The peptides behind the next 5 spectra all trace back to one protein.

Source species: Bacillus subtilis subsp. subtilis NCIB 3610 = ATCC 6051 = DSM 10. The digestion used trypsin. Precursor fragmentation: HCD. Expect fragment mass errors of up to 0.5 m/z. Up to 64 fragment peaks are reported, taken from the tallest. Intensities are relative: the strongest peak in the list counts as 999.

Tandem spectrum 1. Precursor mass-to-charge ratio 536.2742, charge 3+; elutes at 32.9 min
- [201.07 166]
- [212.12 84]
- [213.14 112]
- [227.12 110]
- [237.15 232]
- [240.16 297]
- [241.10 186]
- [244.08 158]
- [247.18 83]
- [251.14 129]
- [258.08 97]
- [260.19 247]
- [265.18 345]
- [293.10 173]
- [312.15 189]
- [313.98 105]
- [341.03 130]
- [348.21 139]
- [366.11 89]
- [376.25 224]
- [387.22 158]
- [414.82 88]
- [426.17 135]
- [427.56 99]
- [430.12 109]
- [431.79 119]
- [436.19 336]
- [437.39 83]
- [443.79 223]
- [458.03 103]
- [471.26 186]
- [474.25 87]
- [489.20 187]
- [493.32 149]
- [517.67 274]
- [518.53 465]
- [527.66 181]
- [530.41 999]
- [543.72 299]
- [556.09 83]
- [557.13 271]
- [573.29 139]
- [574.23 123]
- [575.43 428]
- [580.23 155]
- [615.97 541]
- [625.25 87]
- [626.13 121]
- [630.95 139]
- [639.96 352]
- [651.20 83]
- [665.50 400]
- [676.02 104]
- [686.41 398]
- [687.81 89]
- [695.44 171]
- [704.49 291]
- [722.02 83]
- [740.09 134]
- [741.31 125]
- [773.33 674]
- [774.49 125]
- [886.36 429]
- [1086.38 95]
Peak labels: y2 at 260.19 | b3-NH3 at 312.15 | y4 or a4 at 430.12 | y7++ at 431.79 | b4 at 458.03 | y8++ at 489.20 | y9++ at 517.67 | parent-H2O+++ at 530.41 | b5-NH3 at 556.09 | b5 at 573.29 | y10++ at 575.43 | b11-H2O++ at 615.97 | y11++ at 639.96 | b12-H2O++ at 665.50 | y12++ at 704.49 | b13-H2O++ at 722.02 | y13++ at 740.09
Peptide call: QAEEDGDRIYAVIK (confidence 99%)

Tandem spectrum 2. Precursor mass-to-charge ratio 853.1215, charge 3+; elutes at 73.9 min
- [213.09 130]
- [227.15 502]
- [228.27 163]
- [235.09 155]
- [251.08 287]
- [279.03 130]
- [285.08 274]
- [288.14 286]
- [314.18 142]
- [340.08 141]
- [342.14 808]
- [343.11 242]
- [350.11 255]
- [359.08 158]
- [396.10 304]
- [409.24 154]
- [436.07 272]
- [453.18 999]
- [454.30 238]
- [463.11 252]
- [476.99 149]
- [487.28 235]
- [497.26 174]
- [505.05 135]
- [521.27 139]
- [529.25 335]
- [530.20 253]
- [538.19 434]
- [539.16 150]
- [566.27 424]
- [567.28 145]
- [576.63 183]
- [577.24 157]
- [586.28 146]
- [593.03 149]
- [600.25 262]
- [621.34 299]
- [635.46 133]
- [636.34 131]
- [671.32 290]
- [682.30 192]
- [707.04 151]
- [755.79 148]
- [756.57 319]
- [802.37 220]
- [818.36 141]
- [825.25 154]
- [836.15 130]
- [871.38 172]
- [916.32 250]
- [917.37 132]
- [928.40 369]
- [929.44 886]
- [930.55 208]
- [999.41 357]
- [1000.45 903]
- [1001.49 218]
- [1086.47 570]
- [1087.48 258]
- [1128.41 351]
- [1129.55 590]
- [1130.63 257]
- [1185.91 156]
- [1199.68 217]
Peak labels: y2 at 288.14 | y3 at 359.08 | b5-H2O at 436.07 | y4 at 487.28 | y5 at 600.25 | b13-H2O++ at 621.34 | y6 at 671.32 | b7 at 682.30 | y7 at 802.37 | y8 at 916.32 | y8 isotope at 917.37 | y10 at 1086.47 | y10 isotope at 1087.48
Peptide call: GPSIVLDTAC(cam)SSALVGLNMAIQALR (confidence 99%)

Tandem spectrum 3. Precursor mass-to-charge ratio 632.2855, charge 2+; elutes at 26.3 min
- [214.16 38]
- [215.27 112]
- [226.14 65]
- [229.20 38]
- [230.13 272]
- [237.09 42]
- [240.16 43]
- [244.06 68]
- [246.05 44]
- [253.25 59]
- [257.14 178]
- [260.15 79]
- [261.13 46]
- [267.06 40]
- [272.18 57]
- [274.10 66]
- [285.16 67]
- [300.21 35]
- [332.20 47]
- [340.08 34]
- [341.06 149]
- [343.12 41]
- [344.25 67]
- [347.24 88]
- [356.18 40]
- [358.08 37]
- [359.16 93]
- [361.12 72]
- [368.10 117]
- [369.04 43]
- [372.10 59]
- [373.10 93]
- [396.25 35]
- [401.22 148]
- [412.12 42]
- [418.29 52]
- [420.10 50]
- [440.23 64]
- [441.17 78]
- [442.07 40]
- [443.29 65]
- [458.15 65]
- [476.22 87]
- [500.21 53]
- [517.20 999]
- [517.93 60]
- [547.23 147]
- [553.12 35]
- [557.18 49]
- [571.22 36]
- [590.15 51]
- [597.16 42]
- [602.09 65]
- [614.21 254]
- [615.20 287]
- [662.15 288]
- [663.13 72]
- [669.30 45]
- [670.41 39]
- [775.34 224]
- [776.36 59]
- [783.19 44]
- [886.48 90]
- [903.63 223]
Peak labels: y2-NH3 at 229.20 | b3 at 230.13 | y2 at 246.05 | b4-H2O at 343.12 | y3 at 347.24 | b4 at 361.12 | y4 at 476.22 | y5 at 547.23 | y7 at 775.34 | y7 isotope at 776.36 | y8-NH3 at 886.48 | y8 at 903.63
Peptide call: DGGMQIDAETAR (confidence 99%)

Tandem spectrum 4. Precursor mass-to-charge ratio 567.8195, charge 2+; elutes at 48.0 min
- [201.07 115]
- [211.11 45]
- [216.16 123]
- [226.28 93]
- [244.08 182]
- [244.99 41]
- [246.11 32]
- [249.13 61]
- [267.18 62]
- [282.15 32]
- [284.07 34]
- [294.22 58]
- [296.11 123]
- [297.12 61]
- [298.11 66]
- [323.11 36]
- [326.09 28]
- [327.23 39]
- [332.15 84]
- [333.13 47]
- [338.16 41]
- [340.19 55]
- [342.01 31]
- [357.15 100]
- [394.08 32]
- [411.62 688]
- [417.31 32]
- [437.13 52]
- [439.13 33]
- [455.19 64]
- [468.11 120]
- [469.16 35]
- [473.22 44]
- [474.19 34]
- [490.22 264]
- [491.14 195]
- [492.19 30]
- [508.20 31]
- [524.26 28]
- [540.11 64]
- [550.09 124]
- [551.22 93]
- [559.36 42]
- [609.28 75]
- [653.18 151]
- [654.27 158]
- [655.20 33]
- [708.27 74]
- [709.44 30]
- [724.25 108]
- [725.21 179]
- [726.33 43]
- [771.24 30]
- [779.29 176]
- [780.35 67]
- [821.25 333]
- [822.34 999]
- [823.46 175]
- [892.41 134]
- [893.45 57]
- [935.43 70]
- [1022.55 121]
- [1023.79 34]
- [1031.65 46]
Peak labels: b2 at 201.07 | b3-H2O at 296.11 | y7++ at 411.62 | y8++ at 468.11 | y4-NH3 at 473.22 | y4 at 490.22 | y5 at 653.18 | y6 at 724.25 | y7 at 821.25
Peptide call: ISLPAYPFAR (confidence 99%)

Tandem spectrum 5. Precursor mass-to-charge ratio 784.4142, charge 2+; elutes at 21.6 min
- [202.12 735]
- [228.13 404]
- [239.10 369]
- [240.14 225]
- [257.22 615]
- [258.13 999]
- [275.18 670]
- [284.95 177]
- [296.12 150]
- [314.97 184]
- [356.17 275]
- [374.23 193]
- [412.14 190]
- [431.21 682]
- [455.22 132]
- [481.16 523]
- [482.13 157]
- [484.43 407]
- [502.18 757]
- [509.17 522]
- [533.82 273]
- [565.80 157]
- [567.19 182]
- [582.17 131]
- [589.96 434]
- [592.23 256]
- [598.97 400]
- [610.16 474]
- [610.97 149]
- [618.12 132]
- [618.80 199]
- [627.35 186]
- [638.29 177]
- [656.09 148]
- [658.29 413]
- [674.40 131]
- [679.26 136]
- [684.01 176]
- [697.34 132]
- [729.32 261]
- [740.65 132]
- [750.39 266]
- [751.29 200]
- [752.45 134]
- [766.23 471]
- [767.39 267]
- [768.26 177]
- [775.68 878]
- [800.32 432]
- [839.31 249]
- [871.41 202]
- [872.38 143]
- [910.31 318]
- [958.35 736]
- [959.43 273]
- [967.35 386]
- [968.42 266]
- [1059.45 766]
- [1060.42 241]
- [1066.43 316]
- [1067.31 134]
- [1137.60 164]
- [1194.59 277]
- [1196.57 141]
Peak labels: b2 at 202.12 | y2 at 275.18 | b3 at 314.97 | y3-H2O at 356.17 | y3 at 374.23 | y4 at 431.21 | a5 at 481.16 | y5 at 502.18 | b5 at 509.17 | b12++ at 533.82 | a6 at 582.17 | b6-H2O at 592.23 | y13++ at 598.97 | b6 at 610.16 | b6 isotope at 610.97 | y14++ at 627.35 | y7 at 658.29 | b7-H2O at 679.26 | y15++ at 684.01 | b7 at 697.34 | y8 at 729.32 | parent-H2O++ at 775.68 | y9 at 800.32 | b9 at 839.31 | y10 at 871.41 | y10 isotope at 872.38 | b10 at 910.31 | y11 at 958.35 | y11 isotope at 959.43 | b11 at 967.35 | b11 isotope at 968.42 | y12 at 1059.45 | y12 isotope at 1060.42 | b12 at 1066.43 | b12 isotope at 1067.31 | b13 at 1137.60 | b14 at 1194.59 | y13 at 1196.57
Peptide call: SNIGHTSAAAGVAGVQK (confidence 99%)

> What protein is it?
Polyketide synthase PksL (pksL, Q05470).